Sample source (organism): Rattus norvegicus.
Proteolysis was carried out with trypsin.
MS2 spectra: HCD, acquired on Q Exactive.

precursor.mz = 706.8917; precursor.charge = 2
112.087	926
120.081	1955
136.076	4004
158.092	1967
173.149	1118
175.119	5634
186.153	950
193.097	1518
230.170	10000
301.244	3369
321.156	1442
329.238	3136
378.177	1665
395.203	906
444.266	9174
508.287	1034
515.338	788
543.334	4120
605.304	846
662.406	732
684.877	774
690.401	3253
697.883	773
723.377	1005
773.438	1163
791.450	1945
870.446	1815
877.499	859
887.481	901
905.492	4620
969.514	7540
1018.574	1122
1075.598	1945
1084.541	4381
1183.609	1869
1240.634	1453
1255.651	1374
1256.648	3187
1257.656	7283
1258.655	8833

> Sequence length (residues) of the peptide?
10 amino acid residues.

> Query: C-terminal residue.
R, that is, arginine.

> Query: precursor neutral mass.
First m/z − 1.00728, then × 2: 1411.769 Da.

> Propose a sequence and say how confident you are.
#1 [+229.1629]-VDVFTNLGYR	almost certain

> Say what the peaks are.
  112.087 Imm-R-NH3
  120.081 Imm-F
  136.076 Imm-Y
  158.092 y1-NH3
  175.119 y1
  230.170 intact tag
  301.244 a1
  321.156 y2-NH3
  329.238 b1
  378.177 y3-NH3
  395.203 y3
  444.266 b2
  508.287 y4
  515.338 a3
  543.334 b3
  605.304 y5-NH3
  662.406 a4
  690.401 b4
  697.883 precursor-H2O²⁺
  723.377 y6
  773.438 b5-H2O
  791.450 b5
  870.446 y7
  877.499 a6
  887.481 b6-H2O
  905.492 b6
  969.514 y8
  1018.574 b7
  1075.598 b8
  1084.541 y9